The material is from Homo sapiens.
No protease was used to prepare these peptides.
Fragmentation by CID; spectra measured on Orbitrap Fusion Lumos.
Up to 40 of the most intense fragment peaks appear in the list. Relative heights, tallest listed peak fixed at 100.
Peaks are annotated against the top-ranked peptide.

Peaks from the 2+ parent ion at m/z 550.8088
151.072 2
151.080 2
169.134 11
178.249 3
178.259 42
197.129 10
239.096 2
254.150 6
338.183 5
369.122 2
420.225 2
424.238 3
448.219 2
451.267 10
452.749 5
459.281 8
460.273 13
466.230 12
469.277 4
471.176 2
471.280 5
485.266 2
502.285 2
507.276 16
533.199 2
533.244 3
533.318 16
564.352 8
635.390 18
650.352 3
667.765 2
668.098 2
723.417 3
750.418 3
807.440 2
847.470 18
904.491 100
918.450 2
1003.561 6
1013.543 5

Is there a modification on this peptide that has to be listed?
None to report.

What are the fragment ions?
338.183 = y2; 451.267 = y3; 564.352 = y4; 635.390 = y5; 750.418 = y6; 847.470 = y7; 424.238 = y7++; 904.491 = y8; 452.749 = y8++; 1003.561 = y9; 502.285 = y9++; 197.129 = b2; 254.150 = b3; 466.230 = b5; 650.352 = b7; 460.273 = b9++; 448.219 = b5-H2O; 169.134 = a2

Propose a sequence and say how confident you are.
PVGPDAILRY
How sure: 0.99

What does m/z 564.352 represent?
m/z 564.352 is due to y4, that is, the last 4 residues (ILRY), charge 1+.

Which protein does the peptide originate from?
Large proline-rich protein BAG6 (BAG6, P46379), residues 930 to 939.

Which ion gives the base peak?
That's y8 at m/z 904.491, in other words the last 8 residues (GPDAILRY), charge 1+.